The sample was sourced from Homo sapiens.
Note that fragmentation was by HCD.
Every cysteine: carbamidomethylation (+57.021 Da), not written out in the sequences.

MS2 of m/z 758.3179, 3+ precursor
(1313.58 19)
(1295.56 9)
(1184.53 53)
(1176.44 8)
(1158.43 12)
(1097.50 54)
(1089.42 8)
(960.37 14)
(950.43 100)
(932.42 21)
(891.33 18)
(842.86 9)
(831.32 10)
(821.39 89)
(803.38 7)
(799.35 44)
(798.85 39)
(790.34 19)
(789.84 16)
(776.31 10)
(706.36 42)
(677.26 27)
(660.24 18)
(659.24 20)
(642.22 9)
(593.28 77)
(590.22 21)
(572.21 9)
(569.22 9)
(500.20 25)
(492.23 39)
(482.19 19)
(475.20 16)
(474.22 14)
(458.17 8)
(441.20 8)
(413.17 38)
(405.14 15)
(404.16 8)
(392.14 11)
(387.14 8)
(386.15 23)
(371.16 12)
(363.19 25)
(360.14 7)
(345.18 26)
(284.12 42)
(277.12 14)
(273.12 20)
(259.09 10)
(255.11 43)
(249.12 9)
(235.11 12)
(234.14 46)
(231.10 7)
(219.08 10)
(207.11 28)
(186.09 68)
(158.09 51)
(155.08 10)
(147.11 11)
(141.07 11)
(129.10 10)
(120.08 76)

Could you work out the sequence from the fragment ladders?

A precursor at m/z 758.3179 with charge 3+ means a neutral mass of 2271.932 Da.

y-ion series, C-terminus onward, starting at 19.018 (water plus a proton):
y1 147.11: +128.09 = K
y2 234.14: +87.03 = S
y3 363.19: +129.05 = E
y4 492.23: +129.04 = E
y5 593.28: +101.05 = T
y6 706.36: +113.08 = L/I
y7 821.39: +115.03 = D
y8 950.43: +129.04 = E
y9 1097.50: +147.07 = F
y10 1184.53: +87.03 = S
y11 1313.58: +129.05 = E
Step from the final y ion to the whole peptide (MH+): 959.36 = an unassigned stretch

We read the b series from the N-terminus, starting from a proton (1.007):
b2 186.09: +185.08 = maybe A + N, or G + Q; order not shown
b3 273.12: +87.03 = S
b4 404.16: +131.04 = M
b5 475.20: +71.04 = A
b6 590.22: +115.02 = D
b7 677.26: +87.04 = S
b9 831.32: +154.06 = maybe G + P; order not shown
b10 960.37: +129.05 = E
b11 1089.42: +129.05 = E
b12 1176.44: +87.02 = S

Putting the steps together: [gap 185.08]SMADS[gap 154.06]EESFEDLTEESK. This is not a full sequence. Any L could be I.

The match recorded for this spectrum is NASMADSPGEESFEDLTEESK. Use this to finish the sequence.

185.08 Da is NA, whose residues add up to 185.080.
154.06 Da is PG, whose residues add up to 154.074.
Whole peptide: calculated 2271.933 Da, measured 2271.932.

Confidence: 0.99
Annotation:
y1 147.11
y2 234.14
y3 363.19
y4 492.23
y5 593.28
y6 706.36
y7 821.39
y8 950.43
y9 1097.50
y10 1184.53
y11 1313.58
y14++ 798.85
b2 186.09
b3 273.12
b4 404.16
b5 475.20
b6 590.22
b7 677.26
b9 831.32
b10 960.37
b11 1089.42
b12 1176.44
y1-H2O 129.10
y3-H2O 345.18
y4-H2O 474.22
y7-H2O 803.38
y8-H2O 932.42
y11-H2O 1295.56
y14-H2O++ 789.84
b3-H2O 255.11
b4-H2O 386.15
b4-NH3 387.14
b5-NH3 458.17
b6-H2O 572.21
b7-H2O 659.24
b7-NH3 660.24
b12-H2O 1158.43
a2 158.09
internal-PG 155.08
internal-SF-CO 207.11
internal-SM 219.08
internal-TE 231.10
internal-SF 235.11
internal-FE-CO 249.12
internal-EE 259.09
internal-FE 277.12
internal-PGE 284.12
internal-TEE 360.14
internal-ADSP 371.16
internal-FED 392.14
internal-SMAD 405.14
internal-PGEE 413.17
internal-PGEES 500.20
F immonium 120.08
y14-H2O++ M+1 790.34
y14++ M+1 799.35